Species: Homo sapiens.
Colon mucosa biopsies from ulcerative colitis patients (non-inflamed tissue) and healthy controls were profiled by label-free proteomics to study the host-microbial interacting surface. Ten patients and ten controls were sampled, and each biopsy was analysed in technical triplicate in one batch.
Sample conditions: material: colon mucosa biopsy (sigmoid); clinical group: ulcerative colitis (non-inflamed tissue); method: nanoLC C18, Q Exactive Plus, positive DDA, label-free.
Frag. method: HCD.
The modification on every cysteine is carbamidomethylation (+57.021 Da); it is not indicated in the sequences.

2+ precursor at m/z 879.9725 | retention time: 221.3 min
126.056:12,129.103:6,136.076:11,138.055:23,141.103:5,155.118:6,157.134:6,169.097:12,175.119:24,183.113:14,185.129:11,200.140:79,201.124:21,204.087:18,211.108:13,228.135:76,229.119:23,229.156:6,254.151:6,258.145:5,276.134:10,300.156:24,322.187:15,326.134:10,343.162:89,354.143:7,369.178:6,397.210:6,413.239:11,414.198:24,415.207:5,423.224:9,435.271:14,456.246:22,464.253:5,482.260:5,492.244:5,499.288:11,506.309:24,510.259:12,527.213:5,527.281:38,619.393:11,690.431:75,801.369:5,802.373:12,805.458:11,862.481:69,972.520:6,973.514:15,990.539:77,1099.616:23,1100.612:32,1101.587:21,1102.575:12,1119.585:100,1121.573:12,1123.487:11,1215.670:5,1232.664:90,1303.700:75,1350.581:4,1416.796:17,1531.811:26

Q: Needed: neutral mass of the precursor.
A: First m/z − 1.00728, then × 2: 1757.930 Da.

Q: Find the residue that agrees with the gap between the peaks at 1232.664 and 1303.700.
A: They sit 71.036 apart, and that matches alanine (A) (residue mass 71.037).

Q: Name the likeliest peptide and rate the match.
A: NIDLALEQGDALALFR - confident

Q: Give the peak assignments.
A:
m/z 175.119: y1
m/z 322.187: y2
m/z 435.271: y3
m/z 506.309: y4
m/z 619.393: y5
m/z 690.431: y6
m/z 805.458: y7
m/z 862.481: y8
m/z 990.539: y9
m/z 1119.585: y10
m/z 1232.664: y11
m/z 1303.700: y12
m/z 1416.796: y13
m/z 1531.811: y14
m/z 228.135: b2
m/z 343.162: b3
m/z 456.246: b4
m/z 527.281: b5
m/z 972.520: y9-H2O
m/z 973.514: y9-NH3
m/z 211.108: b2-NH3
m/z 326.134: b3-NH3
m/z 510.259: b5-NH3
m/z 200.140: a2
m/z 499.288: a5
m/z 157.134: internal LA-CO
m/z 185.129: internal LA
m/z 201.124: internal ID-CO
m/z 229.119: internal ID
m/z 300.156: internal DLA
m/z 413.239: internal IDLA

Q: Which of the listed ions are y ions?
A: y1, y2, y3, y4, y5, y6, y7, y8, y9, y10, y11, y12, y13 and y14.